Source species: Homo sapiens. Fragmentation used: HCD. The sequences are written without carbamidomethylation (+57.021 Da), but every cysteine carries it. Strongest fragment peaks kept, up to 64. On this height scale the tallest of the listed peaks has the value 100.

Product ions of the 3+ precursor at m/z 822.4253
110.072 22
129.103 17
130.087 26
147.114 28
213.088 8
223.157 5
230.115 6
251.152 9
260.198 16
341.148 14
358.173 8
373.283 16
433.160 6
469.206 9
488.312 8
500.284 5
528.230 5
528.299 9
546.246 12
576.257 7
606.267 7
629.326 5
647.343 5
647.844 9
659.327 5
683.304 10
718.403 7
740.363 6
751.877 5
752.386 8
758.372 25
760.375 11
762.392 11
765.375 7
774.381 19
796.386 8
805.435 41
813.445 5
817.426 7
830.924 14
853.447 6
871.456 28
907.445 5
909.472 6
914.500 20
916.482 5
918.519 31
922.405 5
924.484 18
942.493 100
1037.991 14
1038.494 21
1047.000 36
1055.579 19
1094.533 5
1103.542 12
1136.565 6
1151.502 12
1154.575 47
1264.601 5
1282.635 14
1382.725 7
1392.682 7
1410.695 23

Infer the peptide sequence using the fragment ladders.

Precursor: m/z 822.4253; charge: 3+; neutral mass: 2464.254 Da.

The y-ion series, read from the C-terminus, with a start of 19.018 (water plus a proton):
y1 147.114: +128.096 = K
y2 260.198: +113.084 = L/I
y3 373.283: +113.085 = L/I
y4 488.312: +115.029 = D
y6 718.403: +230.091 = a gap, perhaps E + T, or M + V
y7 805.435: +87.032 = S
y8 918.519: +113.084 = L/I
y9 1055.579: +137.060 = H
End of the y ladder to MH+: 1409.68 = a gap of unknown composition

b series, read from the N-terminus, beginning at a proton (1.007):
b? 500.284: +499.277 = a gap of unknown composition
b? 629.326: +129.042 = E
b? 758.372: +129.046 = E
b? 871.456: +113.084 = L/I
b? 942.493: +71.037 = A
b? 1154.575: +212.082 = a gap, perhaps D + P
b? 1282.635: +128.060 = Q
b? 1410.695: +128.060 = Q

These steps get as far as <gap 499.277>EELA<gap 212.082>QQHLS<gap 230.091>DLLK, leaving the gaps open. L is written for L/I.

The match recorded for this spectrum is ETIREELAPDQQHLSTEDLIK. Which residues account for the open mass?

ETIR weighs 499.275, for the gap of 499.277.
PD weighs 212.080, for the gap of 212.082.
TE weighs 230.090, for the gap of 230.091.
Peptide mass: 2464.245 Da (calculated).

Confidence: very strong, 99%
Fragment assignments:
942.493	b8+
1154.575	b10+
805.435	y7+
1047.000	b18++
918.519	y8+
871.456	b7+
147.114	y1+
130.087	y1-NH3+
758.372	b6+
1410.695	b12+
110.072	imm. H
1038.494	b18-NH3++
914.500	a8+
1055.579	y9+
774.381	b13++
924.484	b8-H2O+
129.103	y1-H2O+
260.198	y2+
373.283	y3+
341.148	PDQ internal
830.924	b14++
1037.991	b18-H2O++
1282.635	b11+
1103.542	b19++
762.392	y13++
251.152	HL internal
528.299	y9++
469.206	PDQQ internal
647.844	y11-NH3++
213.088	b2-H2O+
488.312	y4+
765.375	b13-H2O++
606.267	PDQQH internal
718.403	y6+
1392.682	b12-H2O+
740.363	b6-H2O+
433.160	STED internal
853.447	b7-H2O+
1136.565	b10-H2O+
647.343	y11-H2O++
223.157	HL-CO internal
1094.533	b19-H2O++
629.326	b5+
500.284	b4+